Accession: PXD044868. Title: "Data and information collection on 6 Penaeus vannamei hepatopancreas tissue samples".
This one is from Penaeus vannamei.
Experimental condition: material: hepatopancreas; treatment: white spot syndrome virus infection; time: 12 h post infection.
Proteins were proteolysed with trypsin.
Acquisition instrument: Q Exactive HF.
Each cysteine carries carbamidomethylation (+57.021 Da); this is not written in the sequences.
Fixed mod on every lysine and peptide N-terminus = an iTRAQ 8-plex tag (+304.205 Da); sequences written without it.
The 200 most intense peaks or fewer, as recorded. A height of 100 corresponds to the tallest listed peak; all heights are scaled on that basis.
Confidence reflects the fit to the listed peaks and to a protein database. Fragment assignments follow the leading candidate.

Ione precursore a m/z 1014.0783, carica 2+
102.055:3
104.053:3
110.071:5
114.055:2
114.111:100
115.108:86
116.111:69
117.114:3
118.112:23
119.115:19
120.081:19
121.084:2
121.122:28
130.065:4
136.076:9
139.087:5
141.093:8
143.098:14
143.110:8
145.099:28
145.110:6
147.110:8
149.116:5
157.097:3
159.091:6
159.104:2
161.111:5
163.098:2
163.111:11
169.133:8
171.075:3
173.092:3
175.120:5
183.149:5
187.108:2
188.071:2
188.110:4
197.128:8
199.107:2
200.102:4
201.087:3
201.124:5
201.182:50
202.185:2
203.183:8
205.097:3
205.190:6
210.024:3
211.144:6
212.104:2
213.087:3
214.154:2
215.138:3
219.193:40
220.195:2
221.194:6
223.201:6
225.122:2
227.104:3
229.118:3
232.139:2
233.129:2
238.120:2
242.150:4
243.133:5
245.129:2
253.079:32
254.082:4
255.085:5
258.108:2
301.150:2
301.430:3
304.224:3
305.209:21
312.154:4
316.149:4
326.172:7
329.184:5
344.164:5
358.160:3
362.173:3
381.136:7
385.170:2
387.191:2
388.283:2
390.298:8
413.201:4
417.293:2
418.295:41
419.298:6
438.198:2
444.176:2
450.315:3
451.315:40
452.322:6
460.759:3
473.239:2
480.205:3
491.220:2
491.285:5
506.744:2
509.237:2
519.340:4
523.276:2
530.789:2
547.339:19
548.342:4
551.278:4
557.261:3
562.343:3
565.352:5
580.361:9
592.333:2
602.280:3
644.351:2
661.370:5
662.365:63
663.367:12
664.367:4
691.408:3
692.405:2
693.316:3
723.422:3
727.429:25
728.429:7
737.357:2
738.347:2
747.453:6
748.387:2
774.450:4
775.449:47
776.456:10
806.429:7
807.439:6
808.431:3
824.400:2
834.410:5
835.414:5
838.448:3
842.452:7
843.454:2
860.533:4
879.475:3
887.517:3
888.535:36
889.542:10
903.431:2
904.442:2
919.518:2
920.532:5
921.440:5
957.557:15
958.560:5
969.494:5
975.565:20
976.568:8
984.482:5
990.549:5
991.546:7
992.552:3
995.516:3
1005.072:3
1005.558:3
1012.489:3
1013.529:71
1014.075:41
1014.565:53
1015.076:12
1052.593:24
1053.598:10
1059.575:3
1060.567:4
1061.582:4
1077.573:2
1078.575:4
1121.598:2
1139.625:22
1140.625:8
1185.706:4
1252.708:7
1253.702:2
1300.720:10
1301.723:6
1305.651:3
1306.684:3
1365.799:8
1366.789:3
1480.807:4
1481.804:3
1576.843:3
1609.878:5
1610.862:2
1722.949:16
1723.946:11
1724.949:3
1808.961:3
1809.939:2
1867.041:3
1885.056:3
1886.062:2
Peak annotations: 451.315 (y1), 580.361 (y2), 727.429 (y3), 842.452 (y4), 1052.593 (y6), 1139.625 (y7), 1252.708 (y8), 1365.799 (y9), 1480.807 (y10), 1609.878 (y11), 418.295 (b1), 547.339 (b2), 662.365 (b3), 775.449 (b4), 888.535 (b5), 975.565 (b6), 1185.706 (b8), 1300.720 (b9), 1576.843 (b11), 562.343 (y2-H2O), 1121.598 (y7-H2O), 644.351 (b3-H2O), 957.557 (b6-H2O), 390.298 (a1), 519.340 (a2), 747.453 (a4), 860.533 (a5), 1005.072 (precursor-H2O^2), 1005.558 (precursor-NH3^2), 1014.075 (precursor^2), 183.149 (internal PL-CO), 201.124 (internal IS), 211.144 (internal PL), 229.118 (internal DL), 326.172 (internal PLD), 358.160 (internal EDL), 413.201 (internal SPLD), 473.239 (internal PLDF), 602.280 (internal PLDFE), 102.055 (immonium E), 114.111 (reporter), 115.108 (reporter), 116.111 (reporter), 117.114 (reporter), 118.112 (reporter), 119.115 (reporter), 121.122 (reporter), 419.298 (b1 iso1), 452.322 (y1 iso1), 548.342 (b2 iso1), 663.367 (b3 iso1), 664.367 (b3 iso2), 728.429 (y3 iso1), 776.456 (b4 iso1), 843.454 (y4 iso1), 889.542 (b5 iso1), 958.560 (b6-H2O iso1), 976.568 (b6 iso1), 1053.598 (y6 iso1), 1140.625 (y7 iso1), 1253.702 (y8 iso1), 1301.723 (b9 iso1), 1481.804 (y10 iso1)
Possible sequences:
1) LEDLISPLDFEK (99%)
Modifications: only the fixed ones
Chemical formula: C79[13C]14H151N19[15N]2O28
Calculated monoisotopic mass: 2026.1448 Da
Explained intensity: 53%
Source protein: 4F2 cell-surface antigen heavy chain (C7M84_018064, A0A3R7PZ26)
Location: 141-152
Species: Penaeus vannamei
Measured neutral mass: 2026.142 Da
Order taken from the database: P7-L8